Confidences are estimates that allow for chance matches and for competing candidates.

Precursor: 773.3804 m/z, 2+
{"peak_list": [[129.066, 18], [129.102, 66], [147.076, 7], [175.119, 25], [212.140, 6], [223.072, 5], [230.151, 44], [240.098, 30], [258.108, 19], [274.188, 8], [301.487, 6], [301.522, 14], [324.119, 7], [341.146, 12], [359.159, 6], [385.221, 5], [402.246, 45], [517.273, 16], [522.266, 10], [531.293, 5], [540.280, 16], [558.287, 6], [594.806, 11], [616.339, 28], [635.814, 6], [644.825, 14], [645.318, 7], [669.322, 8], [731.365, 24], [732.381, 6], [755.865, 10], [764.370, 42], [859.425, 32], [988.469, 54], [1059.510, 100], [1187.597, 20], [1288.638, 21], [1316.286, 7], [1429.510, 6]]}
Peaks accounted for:
175.12: y1 +R
274.19: y2 +V
402.25: y3 +Q
517.27: y4 +D
616.34: y5 +V
731.37: y6 +D
859.43: y7 +Q
988.47: y8 +E
1059.51: y9 +A
1187.60: y10 +K
1288.64: y11 +T
644.83: y11++
258.11: b2 +EQ
359.16: b3 +T
558.29: b5 +KA
385.22: y3-NH3
635.81: y11-H2O++
240.10: b2-H2O
341.15: b3-H2O
540.28: b5-H2O
669.32: b6-H2O
764.37: parent-H2O++
212.14: internal-TK-H2O
230.15: internal-TK
Rank 1: EQTKAEQDVDQVR, 99%
PTMs: none
Chemical formula: C62H104N20O26
Theoretical neutral mass: 1544.7431 Da
Error: +2.1 ppm
Protein match: C4-type zinc ribbon domain-containing protein (OGH68_10120, A0ABY6IJV6)
Residues: 64-76
Taxon: Streptomyces peucetius
Stretches of unproven order: E1-Q2

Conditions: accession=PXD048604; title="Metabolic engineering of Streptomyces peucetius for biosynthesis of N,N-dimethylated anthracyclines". organism=Streptomyces peucetius subsp. caesius. Protease used: trypsin. Instrument and fragmentation method: Q Exactive HF, HCD.